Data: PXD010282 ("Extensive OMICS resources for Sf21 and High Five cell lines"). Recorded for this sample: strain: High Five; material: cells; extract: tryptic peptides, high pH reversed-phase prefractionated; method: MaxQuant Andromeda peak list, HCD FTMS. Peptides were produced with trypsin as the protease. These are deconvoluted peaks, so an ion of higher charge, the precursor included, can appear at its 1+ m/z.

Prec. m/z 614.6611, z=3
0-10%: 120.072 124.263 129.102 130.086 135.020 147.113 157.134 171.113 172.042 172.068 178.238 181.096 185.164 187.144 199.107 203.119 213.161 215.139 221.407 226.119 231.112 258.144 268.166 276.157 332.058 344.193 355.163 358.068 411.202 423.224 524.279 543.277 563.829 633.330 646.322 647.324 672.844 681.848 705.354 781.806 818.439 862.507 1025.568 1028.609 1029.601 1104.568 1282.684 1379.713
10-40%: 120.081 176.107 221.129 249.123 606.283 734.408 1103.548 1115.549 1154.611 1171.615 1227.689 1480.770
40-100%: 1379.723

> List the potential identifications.
#1 FTLTPQEYKPITFEK (99%)

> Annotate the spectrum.
120.081: immonium F
129.102: y1-H2O
130.086: y1-NH3
147.113: y1
171.113: TP-CO internal
181.096: TP-H2O internal
187.144: TL-CO internal
199.107: TP internal
215.139: TL internal
221.129: a2
226.119: PQ internal
231.112: b2-H2O
249.123: b2
258.144: y2-H2O
276.157: y2
355.163: PQE internal
423.224: y3
633.330: y10-NH3²⁺
646.322: PQEYK internal
681.848: y11-NH3²⁺
734.408: y6
862.507: y7
1025.568: y8
1154.611: y9
1379.723: y11
1480.770: y12

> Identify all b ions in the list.
b2.

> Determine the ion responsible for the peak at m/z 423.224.
m/z 423.224 corresponds to y3, i.e. the last 3 residues (FEK), charge 1+.

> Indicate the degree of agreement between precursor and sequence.
Since the calculated m/z is 614.6610, the error works out to +0.2 ppm.